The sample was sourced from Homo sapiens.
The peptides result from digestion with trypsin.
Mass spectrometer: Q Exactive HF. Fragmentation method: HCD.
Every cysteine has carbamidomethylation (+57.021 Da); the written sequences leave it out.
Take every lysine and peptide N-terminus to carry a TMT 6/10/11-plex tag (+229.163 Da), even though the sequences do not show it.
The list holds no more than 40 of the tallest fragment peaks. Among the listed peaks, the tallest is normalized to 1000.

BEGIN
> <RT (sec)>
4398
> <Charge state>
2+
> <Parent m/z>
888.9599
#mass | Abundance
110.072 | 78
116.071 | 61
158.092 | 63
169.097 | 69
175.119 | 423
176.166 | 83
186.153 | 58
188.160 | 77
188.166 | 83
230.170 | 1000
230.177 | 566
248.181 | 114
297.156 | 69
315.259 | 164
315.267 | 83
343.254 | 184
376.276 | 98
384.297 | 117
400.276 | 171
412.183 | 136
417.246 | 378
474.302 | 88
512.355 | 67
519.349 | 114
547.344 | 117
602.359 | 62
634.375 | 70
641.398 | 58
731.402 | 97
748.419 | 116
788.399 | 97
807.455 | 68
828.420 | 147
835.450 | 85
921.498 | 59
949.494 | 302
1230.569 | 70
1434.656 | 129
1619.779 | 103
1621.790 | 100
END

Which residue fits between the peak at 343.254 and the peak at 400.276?
Observed difference: 57.022. Matching residue: glycine (G). Residue mass: 57.021.

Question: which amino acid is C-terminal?
That is arginine (R).

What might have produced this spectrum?
LGFSNSNPAQDLER
Conf.: 99%

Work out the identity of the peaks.
175.119 -> y1, 417.246 -> y3, 828.420 -> y7, 1230.569 -> y11, 1434.656 -> y13, 343.254 -> b1, 400.276 -> b2, 547.344 -> b3, 634.375 -> b4, 748.419 -> b5, 835.450 -> b6, 949.494 -> b7, 158.092 -> y1-17, 315.259 -> a1, 519.349 -> a3, 807.455 -> a6, 921.498 -> a7, 169.097 -> internal PA, 297.156 -> internal PAQ, 412.183 -> internal PAQD, 230.170 -> intact tag

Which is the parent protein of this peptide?
Engulfment and cell motility protein 3 (ELMO3, Q96BJ8), residues 347 to 360.

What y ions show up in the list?
y1, y3, y7, y11 and y13.

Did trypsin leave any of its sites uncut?
No, none.

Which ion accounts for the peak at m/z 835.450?
At m/z 835.450: b6, corresponding to the first 6 residues (LGFSNS), charge 1+.